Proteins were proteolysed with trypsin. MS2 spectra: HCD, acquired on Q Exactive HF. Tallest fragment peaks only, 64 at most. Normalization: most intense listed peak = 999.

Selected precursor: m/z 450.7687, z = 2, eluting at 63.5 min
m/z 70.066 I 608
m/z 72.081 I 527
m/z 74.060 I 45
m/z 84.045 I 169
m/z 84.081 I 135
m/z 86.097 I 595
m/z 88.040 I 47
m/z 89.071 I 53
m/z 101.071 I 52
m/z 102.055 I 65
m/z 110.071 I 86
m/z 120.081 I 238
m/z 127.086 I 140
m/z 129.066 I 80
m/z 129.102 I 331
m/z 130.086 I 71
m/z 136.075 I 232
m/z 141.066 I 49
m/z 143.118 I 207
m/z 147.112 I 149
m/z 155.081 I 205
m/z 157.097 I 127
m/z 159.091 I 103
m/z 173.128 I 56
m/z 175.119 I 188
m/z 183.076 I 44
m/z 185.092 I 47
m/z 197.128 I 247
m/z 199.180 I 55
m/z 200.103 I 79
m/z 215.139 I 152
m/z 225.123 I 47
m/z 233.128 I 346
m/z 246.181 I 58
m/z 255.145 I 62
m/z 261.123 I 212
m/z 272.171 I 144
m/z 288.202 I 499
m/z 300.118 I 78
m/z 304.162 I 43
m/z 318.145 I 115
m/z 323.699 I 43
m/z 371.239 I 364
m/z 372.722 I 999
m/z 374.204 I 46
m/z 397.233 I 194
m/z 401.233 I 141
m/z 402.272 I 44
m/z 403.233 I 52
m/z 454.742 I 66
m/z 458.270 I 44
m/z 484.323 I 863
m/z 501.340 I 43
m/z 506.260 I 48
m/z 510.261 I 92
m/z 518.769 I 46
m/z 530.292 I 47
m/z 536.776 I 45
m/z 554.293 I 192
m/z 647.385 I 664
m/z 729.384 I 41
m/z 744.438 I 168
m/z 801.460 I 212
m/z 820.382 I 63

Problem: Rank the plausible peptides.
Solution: VGPYIVPR [very strong]

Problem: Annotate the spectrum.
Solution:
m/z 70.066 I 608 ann P immonium
m/z 72.081 I 527 ann V immonium
m/z 74.060 I 45 ann none
m/z 84.045 I 169 ann none
m/z 84.081 I 135 ann none
m/z 86.097 I 595 ann L/I immonium
m/z 88.040 I 47 ann none
m/z 89.071 I 53 ann none
m/z 101.071 I 52 ann none
m/z 102.055 I 65 ann none
m/z 110.071 I 86 ann none
m/z 120.081 I 238 ann none
m/z 127.086 I 140 ann int(GP-CO)
m/z 129.066 I 80 ann none
m/z 129.102 I 331 ann a2
m/z 130.086 I 71 ann none
m/z 136.075 I 232 ann Y immonium
m/z 141.066 I 49 ann none
m/z 143.118 I 207 ann none
m/z 147.112 I 149 ann none
m/z 155.081 I 205 ann int(GP)
m/z 157.097 I 127 ann b2
m/z 159.091 I 103 ann none
m/z 173.128 I 56 ann none
m/z 175.119 I 188 ann y1
m/z 183.076 I 44 ann none
m/z 185.092 I 47 ann none
m/z 197.128 I 247 ann int(VP)
m/z 199.180 I 55 ann none
m/z 200.103 I 79 ann none
m/z 215.139 I 152 ann none
m/z 225.123 I 47 ann none
m/z 233.128 I 346 ann int(PY-CO)
m/z 246.181 I 58 ann none
m/z 255.145 I 62 ann y2-NH3
m/z 261.123 I 212 ann int(PY)
m/z 272.171 I 144 ann y2
m/z 288.202 I 499 ann none
m/z 300.118 I 78 ann none
m/z 304.162 I 43 ann none
m/z 318.145 I 115 ann int(GPY)
m/z 323.699 I 43 ann none
m/z 371.239 I 364 ann y3
m/z 372.722 I 999 ann y6++
m/z 374.204 I 46 ann int(PYI)
m/z 397.233 I 194 ann none
m/z 401.233 I 141 ann y7++
m/z 402.272 I 44 ann none
m/z 403.233 I 52 ann none
m/z 454.742 I 66 ann none
m/z 458.270 I 44 ann none
m/z 484.323 I 863 ann y4
m/z 501.340 I 43 ann none
m/z 506.260 I 48 ann none
m/z 510.261 I 92 ann none
m/z 518.769 I 46 ann none
m/z 530.292 I 47 ann b5
m/z 536.776 I 45 ann none
m/z 554.293 I 192 ann none
m/z 647.385 I 664 ann y5
m/z 729.384 I 41 ann none
m/z 744.438 I 168 ann y6
m/z 801.460 I 212 ann y7
m/z 820.382 I 63 ann none